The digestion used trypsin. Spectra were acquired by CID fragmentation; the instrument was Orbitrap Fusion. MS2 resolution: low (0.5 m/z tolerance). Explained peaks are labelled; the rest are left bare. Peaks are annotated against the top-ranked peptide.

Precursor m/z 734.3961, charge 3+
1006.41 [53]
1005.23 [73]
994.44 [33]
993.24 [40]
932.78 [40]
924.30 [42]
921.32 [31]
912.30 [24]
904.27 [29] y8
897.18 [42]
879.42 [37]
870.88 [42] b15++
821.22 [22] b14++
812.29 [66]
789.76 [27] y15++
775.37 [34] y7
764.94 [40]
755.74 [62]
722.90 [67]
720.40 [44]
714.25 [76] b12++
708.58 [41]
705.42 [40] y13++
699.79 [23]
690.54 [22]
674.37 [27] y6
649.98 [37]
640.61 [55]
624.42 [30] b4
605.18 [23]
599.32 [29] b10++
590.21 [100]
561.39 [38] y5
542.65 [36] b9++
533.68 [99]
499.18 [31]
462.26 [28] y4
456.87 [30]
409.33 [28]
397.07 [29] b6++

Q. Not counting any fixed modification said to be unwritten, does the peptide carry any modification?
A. Yes. Modification(s): a TMT 6/10/11-plex tag on the N-terminus.

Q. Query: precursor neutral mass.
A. The calculation (m/z − 1.00728) × 3 returns 2200.166 Da.

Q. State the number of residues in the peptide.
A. Number of residues: 19.

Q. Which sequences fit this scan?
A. [TMT6plex]-LGHSPAFGSITETIVTGER
Confidence: 0.99
Lower-ranked matches: n/a

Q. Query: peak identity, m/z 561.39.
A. You are looking at y5 at m/z 561.39, which corresponds to the last 5 residues (VTGER), charge 1+.

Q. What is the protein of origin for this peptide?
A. Leucine-rich repeat transmembrane protein FLRT3 (FLRT3, Q9NZU0), residues 443 to 461.

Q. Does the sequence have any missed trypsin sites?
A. None present.